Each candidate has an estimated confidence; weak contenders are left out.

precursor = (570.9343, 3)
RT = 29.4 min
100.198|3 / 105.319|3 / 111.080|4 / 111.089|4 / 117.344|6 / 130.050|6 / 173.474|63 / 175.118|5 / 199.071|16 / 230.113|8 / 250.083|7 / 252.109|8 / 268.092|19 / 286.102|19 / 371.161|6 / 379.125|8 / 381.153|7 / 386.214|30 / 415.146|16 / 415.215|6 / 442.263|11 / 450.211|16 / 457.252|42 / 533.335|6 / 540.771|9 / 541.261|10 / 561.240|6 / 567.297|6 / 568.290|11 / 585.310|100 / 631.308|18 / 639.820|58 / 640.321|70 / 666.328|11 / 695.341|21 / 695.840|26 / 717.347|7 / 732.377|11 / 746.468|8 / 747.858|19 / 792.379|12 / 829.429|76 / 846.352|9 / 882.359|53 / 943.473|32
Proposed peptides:
- (+42.01)-SSSEPTHNPFQAPNR (99%)
Modified residues: acetylation on the N-terminus
Elemental formula: C72H107N23O26
Calculated monoisotopic mass: 1709.7758 Da
Mass error: +3.1 ppm
Intensity explained: 74%
Bond coverage: 11 of 14
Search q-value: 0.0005
Protein: Reticulon-like protein (rtn1, B6JZ25)
Stretches of unproven order: S3-E4, P5-T6, P13-N14
Labelled peaks:
mz,ion
130.050,b1
175.118,y1
199.071,b2-18
252.109,HN internal
286.102,b3-18
386.214,y3
415.146,b4-18
415.215,y7^2
450.211,PTHN internal
457.252,y4
540.771,y9^2
585.310,y5
631.308,y11-17^2
639.820,y11^2
640.321,y11^2 iso1
695.341,y12-18^2
695.840,y12-18^2 iso1
732.377,y6
747.858,y13^2
829.429,y7
882.359,b8
943.473,y8

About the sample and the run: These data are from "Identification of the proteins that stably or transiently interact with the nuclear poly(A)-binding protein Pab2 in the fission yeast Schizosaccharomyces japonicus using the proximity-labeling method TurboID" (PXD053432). Sample origin: Schizosaccharomyces japonicus. Sample conditions: material: vegetative cells; genotype: Pab2-TurboID fusion; treatment: bait: Pab2-TurboID proximity labeling; extract: streptavidin enrichment of biotinylated proteins. Peptides were produced with trypsin as the protease. The instrument was Orbitrap Fusion, and the fragmentation method was HCD.